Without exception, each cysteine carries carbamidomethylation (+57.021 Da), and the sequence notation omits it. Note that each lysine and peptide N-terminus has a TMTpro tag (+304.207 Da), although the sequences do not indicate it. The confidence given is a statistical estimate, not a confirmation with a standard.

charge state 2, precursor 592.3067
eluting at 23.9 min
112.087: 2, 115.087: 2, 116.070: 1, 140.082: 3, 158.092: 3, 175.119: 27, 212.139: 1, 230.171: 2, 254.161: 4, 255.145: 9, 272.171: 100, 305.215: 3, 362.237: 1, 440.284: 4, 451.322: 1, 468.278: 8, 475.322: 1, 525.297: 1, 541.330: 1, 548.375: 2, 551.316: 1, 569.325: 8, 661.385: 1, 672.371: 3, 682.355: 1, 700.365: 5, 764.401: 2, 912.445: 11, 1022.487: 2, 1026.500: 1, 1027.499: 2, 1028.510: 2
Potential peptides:
1) YTMPDPR | secure
Elemental formula: C46[13C]7H83N11[15N]2O15S; Backbone bonds with an ion: 5 of 6; Taxon: Homo sapiens; Measured neutral mass: 1182.599 Da; Termini: one end was not made by the enzyme; Order not fixed by the main ion series: P4-D5
Assignments: immonium R-NH3 at 112.09 | y1-NH3 at 158.09 | y1 at 175.12 | y2-H2O at 254.16 | y2-NH3 at 255.15 | y2 at 272.17 | intact tag at 305.22 | a1 at 440.28 | b1 at 468.28 | a2 at 541.33 | b2-H2O at 551.32 | b2 at 569.33 | a3 at 672.37 | b3-H2O at 682.36 | b3 at 700.37 | b5 at 912.45

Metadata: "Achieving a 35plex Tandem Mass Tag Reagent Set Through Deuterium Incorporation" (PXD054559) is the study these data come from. The sample originates from Homo sapiens. Recorded for this sample: material: cells. Protease for the digest: trypsin. Dissociation method: HCD.